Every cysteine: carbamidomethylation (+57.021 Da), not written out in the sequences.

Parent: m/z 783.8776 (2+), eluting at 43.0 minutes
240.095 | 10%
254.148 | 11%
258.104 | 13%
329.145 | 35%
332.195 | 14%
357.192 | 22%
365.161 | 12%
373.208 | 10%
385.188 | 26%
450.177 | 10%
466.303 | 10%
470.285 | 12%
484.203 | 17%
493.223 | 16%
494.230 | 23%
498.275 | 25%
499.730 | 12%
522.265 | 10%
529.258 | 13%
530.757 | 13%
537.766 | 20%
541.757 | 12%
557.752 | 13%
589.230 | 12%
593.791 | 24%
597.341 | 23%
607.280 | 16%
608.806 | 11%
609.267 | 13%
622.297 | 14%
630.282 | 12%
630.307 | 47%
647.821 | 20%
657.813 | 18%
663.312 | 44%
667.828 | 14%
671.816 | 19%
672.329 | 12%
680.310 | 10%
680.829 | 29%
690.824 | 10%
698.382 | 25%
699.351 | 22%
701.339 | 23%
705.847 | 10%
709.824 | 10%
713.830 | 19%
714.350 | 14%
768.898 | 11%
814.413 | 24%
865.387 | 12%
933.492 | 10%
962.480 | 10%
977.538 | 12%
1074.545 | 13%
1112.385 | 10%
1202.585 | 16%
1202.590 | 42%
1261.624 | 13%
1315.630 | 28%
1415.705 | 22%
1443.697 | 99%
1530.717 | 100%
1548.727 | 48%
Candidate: MPGVLVTDFNQGTTS 0.99
Mods: none
Formula: C67H107N17O24S
Monoisotopic mass: 1565.7396 Da
Explained intensity: 26%
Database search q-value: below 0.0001
Source protein: TonB-dependent receptor (CCNA_01859, A0A0H3C8C8)
Location: 83-97
Order taken from the database: M1-V4, D8-F9, G12-S15
Assignments:
240.095 | 10% unknown
254.148 | 11% internal PGV
258.104 | 13% unknown
329.145 | 35% unknown
332.195 | 14% unknown
357.192 | 22% a4
365.161 | 12% y4
373.208 | 10% unknown
385.188 | 26% b4
450.177 | 10% unknown
466.303 | 10% internal PGVLV
470.285 | 12% unknown
484.203 | 17% unknown
493.223 | 16% y5
494.230 | 23% unknown
498.275 | 25% b5
499.730 | 12% unknown
522.265 | 10% unknown
529.258 | 13% unknown
530.757 | 13% unknown
537.766 | 20% unknown
541.757 | 12% unknown
557.752 | 13% unknown
589.230 | 12% unknown
593.791 | 24% unknown
597.341 | 23% b6
607.280 | 16% y6
608.806 | 11% unknown
609.267 | 13% unknown
622.297 | 14% unknown
630.282 | 12% unknown
630.307 | 47% unknown
647.821 | 20% unknown
657.813 | 18% unknown
663.312 | 44% unknown
667.828 | 14% unknown
671.816 | 19% unknown
672.329 | 12% unknown
680.310 | 10% unknown
680.829 | 29% unknown
690.824 | 10% unknown
698.382 | 25% b7
699.351 | 22% unknown
701.339 | 23% unknown
705.847 | 10% unknown
709.824 | 10% unknown
713.830 | 19% unknown
714.350 | 14% unknown
768.898 | 11% unknown
814.413 | 24% unknown
865.387 | 12% unknown
933.492 | 10% unknown
962.480 | 10% unknown
977.538 | 12% unknown
1074.545 | 13% b10
1112.385 | 10% unknown
1202.585 | 16% unknown
1202.590 | 42% b11
1261.624 | 13% unknown
1315.630 | 28% unknown
1415.705 | 22% unknown
1443.697 | 99% b14-H2O
1530.717 | 100% unknown
1548.727 | 48% unknown

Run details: Material from Caulobacter vibrioides NA1000 was analysed. The sample: strain: NA1000; medium: PYE. The proteins had been digested by trypsin. The instrument used was timsTOF Pro.